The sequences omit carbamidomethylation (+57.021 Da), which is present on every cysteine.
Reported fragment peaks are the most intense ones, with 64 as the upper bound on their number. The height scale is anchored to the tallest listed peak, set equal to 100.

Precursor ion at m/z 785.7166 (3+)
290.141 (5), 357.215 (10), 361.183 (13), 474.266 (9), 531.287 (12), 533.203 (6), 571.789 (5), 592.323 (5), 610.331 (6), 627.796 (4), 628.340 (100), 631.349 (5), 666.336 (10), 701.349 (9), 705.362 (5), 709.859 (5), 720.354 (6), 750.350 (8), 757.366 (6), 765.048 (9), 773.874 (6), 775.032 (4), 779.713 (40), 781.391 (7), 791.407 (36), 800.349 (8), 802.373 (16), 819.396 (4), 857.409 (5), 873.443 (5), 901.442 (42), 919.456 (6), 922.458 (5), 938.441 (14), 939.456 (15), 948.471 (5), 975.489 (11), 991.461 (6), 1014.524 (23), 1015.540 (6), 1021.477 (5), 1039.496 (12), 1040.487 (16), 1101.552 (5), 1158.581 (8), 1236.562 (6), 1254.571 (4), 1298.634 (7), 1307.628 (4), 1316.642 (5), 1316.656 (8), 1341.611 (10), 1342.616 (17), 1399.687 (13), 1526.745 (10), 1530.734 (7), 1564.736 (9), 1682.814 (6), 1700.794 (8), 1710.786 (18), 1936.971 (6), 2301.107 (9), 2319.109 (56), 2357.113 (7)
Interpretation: KDLYANN(-17.03)VLSGGTTM(+15.99)YPGIADR (60%); KDLYAN(-17.03)NVLSGGTTM(+15.99)YPGIADR (10%); another sequence or form (30%)
Too few site-determining ions to place the modification firmly.
Peaks accounted for (best match): 290.14 -> y2, 361.18 -> y3, 474.27 -> y4, 531.29 -> y5, 628.34 -> y6, 791.41 -> y7, 938.44 -> y8, 1039.50 -> y9, 1254.57 -> y12, 627.80 -> y12++, 1341.61 -> y13, 357.22 -> b3, 705.36 -> b6, 802.37 -> b7, 901.44 -> b8, 1014.52 -> b9, 1101.55 -> b10, 1158.58 -> b11, 1316.64 -> b13, 1564.74 -> b15, 610.33 -> y6-H2O, 975.49 -> y9-CH4SO, 1021.48 -> y9-H2O, 1236.56 -> y12-H2O, 991.46 -> y19-NH3++, 1298.63 -> b13-H2O, 1399.69 -> b14-H2O, 773.87 -> b15-H2O++, 1710.79 -> b16-NH3, 873.44 -> a8, 779.71 -> precursor-H2O+++

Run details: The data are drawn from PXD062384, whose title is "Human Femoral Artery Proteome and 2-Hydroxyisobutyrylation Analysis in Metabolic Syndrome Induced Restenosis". The sample was sourced from Homo sapiens. Tissue ground in liquid nitrogen, lysed in Triton X-100 buffer with protease inhibitors, acetone precipitated, trypsin digested, reduced and alkylated, desalted on Strata X SPE; Khib peptide enrichment for the modification analysis; timsTOF Pro LC-MS/MS. The enzyme used for digestion was trypsin. MS used: timsTOF Pro. Note that fragments of known charge are reported as if singly charged.